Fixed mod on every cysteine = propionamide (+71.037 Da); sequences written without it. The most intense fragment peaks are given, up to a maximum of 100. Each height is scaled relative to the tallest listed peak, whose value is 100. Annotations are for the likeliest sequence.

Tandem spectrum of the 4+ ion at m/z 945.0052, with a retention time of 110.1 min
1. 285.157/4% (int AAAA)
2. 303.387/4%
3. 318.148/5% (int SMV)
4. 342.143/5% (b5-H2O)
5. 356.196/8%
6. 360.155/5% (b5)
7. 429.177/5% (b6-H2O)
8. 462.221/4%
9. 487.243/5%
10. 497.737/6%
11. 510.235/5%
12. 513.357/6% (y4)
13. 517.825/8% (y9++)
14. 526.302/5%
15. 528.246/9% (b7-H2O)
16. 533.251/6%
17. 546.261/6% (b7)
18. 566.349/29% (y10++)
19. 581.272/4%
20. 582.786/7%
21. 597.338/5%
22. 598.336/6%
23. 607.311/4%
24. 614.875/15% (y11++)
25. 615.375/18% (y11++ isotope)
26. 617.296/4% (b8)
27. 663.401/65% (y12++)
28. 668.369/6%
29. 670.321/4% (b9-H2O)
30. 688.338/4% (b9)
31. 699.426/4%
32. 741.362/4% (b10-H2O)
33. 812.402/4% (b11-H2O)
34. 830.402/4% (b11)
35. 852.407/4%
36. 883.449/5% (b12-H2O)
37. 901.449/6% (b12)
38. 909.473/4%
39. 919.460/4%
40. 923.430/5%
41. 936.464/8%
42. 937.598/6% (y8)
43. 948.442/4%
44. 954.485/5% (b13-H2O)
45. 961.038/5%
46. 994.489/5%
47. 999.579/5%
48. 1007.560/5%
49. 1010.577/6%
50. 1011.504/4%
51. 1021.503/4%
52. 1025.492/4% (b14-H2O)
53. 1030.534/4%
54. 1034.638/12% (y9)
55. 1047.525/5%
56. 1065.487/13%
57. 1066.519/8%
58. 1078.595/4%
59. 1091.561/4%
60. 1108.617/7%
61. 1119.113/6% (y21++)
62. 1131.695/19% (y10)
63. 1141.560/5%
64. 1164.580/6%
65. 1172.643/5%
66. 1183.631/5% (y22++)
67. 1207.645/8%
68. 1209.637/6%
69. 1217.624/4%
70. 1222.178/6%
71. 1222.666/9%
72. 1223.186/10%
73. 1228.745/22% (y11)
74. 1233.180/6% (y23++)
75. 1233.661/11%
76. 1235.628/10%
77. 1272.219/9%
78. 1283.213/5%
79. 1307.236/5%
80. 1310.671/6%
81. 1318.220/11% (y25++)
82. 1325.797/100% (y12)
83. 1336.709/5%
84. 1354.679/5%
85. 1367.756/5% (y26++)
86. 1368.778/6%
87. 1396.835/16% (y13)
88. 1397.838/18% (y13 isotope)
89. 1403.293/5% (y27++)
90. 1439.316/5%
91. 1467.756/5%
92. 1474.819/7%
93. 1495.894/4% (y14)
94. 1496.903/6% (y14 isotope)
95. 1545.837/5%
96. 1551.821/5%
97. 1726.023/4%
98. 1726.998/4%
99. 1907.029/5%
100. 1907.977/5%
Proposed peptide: GSSGASVAAAAAAAVAVVESMVTATEVAPPPPPVEVPIRK plus a sodium ion in place of a proton (+21.982 Da), site not determined
Probability correct: 40%
Other contenders: something unlisted, probability 60%

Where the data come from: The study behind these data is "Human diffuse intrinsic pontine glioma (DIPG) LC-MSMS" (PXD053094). The origin of the sample is Homo sapiens. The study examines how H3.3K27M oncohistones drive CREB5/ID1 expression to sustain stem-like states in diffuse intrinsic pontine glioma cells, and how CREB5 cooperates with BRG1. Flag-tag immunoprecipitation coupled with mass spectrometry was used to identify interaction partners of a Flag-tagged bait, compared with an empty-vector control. Recorded for this sample: material: anti-Flag immunoprecipitate from whole-cell lysate; extract: Flag affinity pull-down, SDS-PAGE gel bands. enzyme=trypsin. The instrument was Q Exactive HF, and the fragmentation method was HCD.